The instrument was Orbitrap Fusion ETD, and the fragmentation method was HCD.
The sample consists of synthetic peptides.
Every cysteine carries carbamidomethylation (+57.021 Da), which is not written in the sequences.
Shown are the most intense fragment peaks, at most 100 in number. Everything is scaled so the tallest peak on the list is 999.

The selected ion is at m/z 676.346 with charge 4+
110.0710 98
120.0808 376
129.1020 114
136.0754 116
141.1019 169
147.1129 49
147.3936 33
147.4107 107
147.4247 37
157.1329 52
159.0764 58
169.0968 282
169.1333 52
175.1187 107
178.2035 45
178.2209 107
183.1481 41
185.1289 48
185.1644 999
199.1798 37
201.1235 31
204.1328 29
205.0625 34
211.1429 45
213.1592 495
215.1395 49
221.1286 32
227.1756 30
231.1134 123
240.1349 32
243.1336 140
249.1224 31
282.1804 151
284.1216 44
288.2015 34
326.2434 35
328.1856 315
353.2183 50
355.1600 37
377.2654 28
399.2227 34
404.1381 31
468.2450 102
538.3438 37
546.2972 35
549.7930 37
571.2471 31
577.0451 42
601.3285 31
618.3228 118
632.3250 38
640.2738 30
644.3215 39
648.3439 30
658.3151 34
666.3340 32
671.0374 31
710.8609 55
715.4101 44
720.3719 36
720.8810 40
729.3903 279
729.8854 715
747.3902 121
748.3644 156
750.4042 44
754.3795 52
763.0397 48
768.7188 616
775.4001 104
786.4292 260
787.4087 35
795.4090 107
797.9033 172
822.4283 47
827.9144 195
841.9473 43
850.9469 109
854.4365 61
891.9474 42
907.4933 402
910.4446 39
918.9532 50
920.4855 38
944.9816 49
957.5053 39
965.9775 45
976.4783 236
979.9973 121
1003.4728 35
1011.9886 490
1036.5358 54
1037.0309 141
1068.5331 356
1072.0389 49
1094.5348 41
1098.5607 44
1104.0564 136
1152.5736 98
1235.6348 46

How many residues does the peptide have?
The peptide is 24 residues long.

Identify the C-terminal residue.
Residue: arginine (R).

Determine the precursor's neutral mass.
Neutral mass: 2701.355 Da; formula: (m/z − 1.00728) × 4.

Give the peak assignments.
y20+++ 768.72 | y17++ 1011.99 | y18++ 1068.53 | y16++ 976.48 | y13++ 797.90 | y12++ 748.36 | int(AIP) 282.18 | y19++ 1104.06 | y17-CH4SO++ 980.00 | y10++ 618.32 | y1 175.12 | int(PALAD) 468.25 | imm. H 110.07 | y20++ 1152.57 | y14++ 854.44 | y18-CH4SO++ 1036.54 | int(AIPA) 353.22 | y15++ 918.95 | b18++ 944.98 | y19-CH4SO++ 1072.04 | b16-H2O++ 822.43 | y10 1235.63 | y9 1098.56 | y15-NH3++ 910.44 | y9++ 549.79 | y4 538.34 | y17-NH3++ 1003.47 | b4 399.22 | y2 288.20

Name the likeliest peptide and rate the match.
VDAIPALADELVMEHGNLM[+15.9949]EHLLR (98%)

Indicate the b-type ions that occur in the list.
b4 and b18.

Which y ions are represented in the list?
y1, y2, y4, y9, y10, y12, y13, y14, y15, y16, y17, y18, y19 and y20.

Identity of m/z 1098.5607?
The signal at m/z 1098.5607 is annotated y9: the last 9 residues (GNLMEHLLR), charge 1+.